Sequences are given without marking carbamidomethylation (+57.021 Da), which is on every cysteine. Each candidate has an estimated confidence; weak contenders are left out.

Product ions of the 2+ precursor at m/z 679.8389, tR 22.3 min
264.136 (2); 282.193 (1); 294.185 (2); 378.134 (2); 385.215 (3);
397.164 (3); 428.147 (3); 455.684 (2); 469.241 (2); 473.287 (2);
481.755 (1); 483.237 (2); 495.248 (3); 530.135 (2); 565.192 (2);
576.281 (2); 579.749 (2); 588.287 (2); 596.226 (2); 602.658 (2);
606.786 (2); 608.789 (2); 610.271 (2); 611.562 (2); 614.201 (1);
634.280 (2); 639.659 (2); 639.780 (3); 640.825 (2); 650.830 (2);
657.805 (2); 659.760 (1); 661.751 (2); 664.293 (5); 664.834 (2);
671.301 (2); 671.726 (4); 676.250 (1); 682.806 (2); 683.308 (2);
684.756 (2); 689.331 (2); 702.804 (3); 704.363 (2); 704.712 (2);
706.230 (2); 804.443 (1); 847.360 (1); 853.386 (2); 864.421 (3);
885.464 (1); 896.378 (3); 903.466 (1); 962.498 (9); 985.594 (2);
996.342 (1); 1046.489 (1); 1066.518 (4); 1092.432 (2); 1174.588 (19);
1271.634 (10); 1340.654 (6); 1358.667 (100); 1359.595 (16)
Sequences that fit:
#1 SPPDPVRDNSFK, probability 0.99
Mods: none
Elemental formula: C59H91N17O20
Theoretical neutral mass: 1357.6626 Da
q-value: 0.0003
Organism: Caulobacter vibrioides
Precursor neutral mass: 1357.663 Da
Order taken from the database: P3-D4, P5-D8, N9-S10
Marked peaks:
294.19	y2
495.25	y4
962.50	y8
481.76	y8++
1174.59	y10
1271.63	y11
864.42	b8
606.79	b11++
264.14	b3-H2O
1358.67	p

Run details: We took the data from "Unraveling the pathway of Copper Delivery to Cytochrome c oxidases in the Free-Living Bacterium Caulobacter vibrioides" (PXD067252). The sample was taken from Caulobacter vibrioides NA1000. Sample conditions: strain: NA1000; material: whole cells. Digestion of the proteins employed trypsin. Spectra were acquired on timsTOF Pro.